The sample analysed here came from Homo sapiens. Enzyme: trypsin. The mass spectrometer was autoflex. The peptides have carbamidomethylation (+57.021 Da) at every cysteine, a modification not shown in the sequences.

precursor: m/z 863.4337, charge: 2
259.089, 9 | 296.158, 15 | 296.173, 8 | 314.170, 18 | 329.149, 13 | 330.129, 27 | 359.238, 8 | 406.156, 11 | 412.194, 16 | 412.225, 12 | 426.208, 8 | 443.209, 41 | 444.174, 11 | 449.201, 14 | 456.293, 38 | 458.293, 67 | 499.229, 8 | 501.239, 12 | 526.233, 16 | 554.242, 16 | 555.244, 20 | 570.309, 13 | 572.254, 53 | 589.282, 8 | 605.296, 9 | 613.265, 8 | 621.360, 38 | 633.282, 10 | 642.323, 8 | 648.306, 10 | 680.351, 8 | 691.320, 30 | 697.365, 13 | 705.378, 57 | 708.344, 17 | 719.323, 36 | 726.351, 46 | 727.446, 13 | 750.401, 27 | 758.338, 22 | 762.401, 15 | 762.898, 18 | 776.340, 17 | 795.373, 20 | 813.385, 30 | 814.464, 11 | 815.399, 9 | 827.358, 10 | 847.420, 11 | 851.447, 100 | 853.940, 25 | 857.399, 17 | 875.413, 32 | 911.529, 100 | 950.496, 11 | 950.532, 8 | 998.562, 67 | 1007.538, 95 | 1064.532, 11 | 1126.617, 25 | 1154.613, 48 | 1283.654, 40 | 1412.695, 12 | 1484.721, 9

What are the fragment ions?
{"y4": 458.293, "y5": 621.360, "y6": 750.401, "y7": 851.447, "y8": 950.532, "y9": 1007.538, "y10": 1154.613, "y11": 1283.654, "y11^2": 642.323, "y12": 1412.695, "b3": 314.170, "b4": 443.209, "b5": 572.254, "b6": 719.323, "b7": 776.340, "b8": 875.413, "b3-H2O": 296.158, "b5-H2O": 554.242, "b7-H2O": 758.338, "b8-H2O": 857.399, "a8": 847.420, "internal AEE": 330.129}

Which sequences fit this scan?
  ELAEEFGVTEYPTLK | 0.99
Further peaks fit a co-eluting peptide: ISNPWQSPSGTLPALR [z=2] - y3 359.238, y4 456.293, b6 726.351, y7 727.446, b7 813.385, y9 911.529, y10 998.562, y11 1126.617